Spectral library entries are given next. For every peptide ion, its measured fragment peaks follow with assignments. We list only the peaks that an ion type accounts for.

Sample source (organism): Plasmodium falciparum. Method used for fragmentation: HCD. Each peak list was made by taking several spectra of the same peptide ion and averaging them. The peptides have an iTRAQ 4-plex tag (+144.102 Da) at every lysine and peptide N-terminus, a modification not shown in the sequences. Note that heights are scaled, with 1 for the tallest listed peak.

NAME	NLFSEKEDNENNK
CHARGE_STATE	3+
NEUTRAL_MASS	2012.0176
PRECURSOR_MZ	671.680
       m/z     I(rel) Annotation
    145.11       0.41 cleaved tag
    231.16       0.06         a1
    259.15       0.22         b1
    291.21       0.86         y1
    372.24       0.12         b2
    388.23       0.17     y2-NH3
    402.25       0.15 internal-EK
    405.26       0.36         y2
    491.31       0.11         a3
    502.27       0.11     b3-NH3
    504.29       0.11       b6^2
    517.27       0.06 internal-KED
    519.30       0.51         b3
    568.81       0.26       b7^2
    588.32       0.08     b4-H2O
    626.33       1.00       b8^2
    630.33       0.11     y4-H2O
    631.32       0.11     y4-NH3
    639.83       0.40       y8^2
    648.34       0.19         y4
    665.67       0.39    p-H2O^3
    666.01       0.98    p-NH3^3
    683.35       0.10       b9^2
    704.35       0.09       y9^2
    735.38       0.10         b5
    745.36       0.08     y5-NH3
    747.87       0.29      b10^2
    762.39       0.53         y5
    804.89       0.08      b11^2
    812.89       0.10  y11-NH3^2
    821.40       0.41      y11^2
    877.41       0.13         y6
    877.94       0.33      y12^2
   1006.46       0.05         y7
//
Reliability: high